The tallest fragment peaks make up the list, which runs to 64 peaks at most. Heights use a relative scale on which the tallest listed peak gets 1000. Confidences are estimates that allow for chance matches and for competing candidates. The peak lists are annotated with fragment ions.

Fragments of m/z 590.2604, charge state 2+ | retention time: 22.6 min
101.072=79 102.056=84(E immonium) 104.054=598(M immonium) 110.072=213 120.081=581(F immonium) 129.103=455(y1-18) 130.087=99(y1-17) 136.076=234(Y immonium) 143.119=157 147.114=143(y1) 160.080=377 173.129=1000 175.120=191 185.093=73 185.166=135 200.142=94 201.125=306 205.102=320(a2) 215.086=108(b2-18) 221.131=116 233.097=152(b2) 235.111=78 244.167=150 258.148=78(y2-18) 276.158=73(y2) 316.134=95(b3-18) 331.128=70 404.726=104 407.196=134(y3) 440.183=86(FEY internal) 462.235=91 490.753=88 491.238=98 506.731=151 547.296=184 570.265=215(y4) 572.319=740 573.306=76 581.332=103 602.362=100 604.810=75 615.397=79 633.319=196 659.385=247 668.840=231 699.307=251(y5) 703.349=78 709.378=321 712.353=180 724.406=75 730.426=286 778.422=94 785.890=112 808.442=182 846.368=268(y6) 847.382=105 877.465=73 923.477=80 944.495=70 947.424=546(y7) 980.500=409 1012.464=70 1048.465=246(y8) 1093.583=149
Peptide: MTTFEYMEK
Assignment confidence: high
Formula: C52H78N10O17S2
Mass error: +6.3 ppm
Cleavages seen: 8 of 8
Protein: Leucine dehydrogenase (DEACI_2530, A0A8S0WGR4)
Protein positions: 1-9
Precursor neutral mass: 1178.506 Da
Order taken from the database: none
Looks chimeric with: TVFSAGDLGDVHPNSVR (3+, m/z 590.97): y1 175.120, b2 201.125, y5 572.319, y6 709.378, y7 808.442, y8 923.477, y9 980.500, y10 1093.583

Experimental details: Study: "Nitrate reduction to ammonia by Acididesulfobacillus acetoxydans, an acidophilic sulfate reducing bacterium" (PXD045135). The sample under study is from Acididesulfobacillus acetoxydans. Sample details: strain: DSM 29876; material: cells; medium: anoxic basal medium with glycerol and yeast extract; time: mid-exponential phase; treatment: nitrate as electron acceptor (20 mM nitrate). Proteolysis was carried out with trypsin. For these measurements the instrument was Orbitrap Exploris 480 and fragmentation was done by HCD.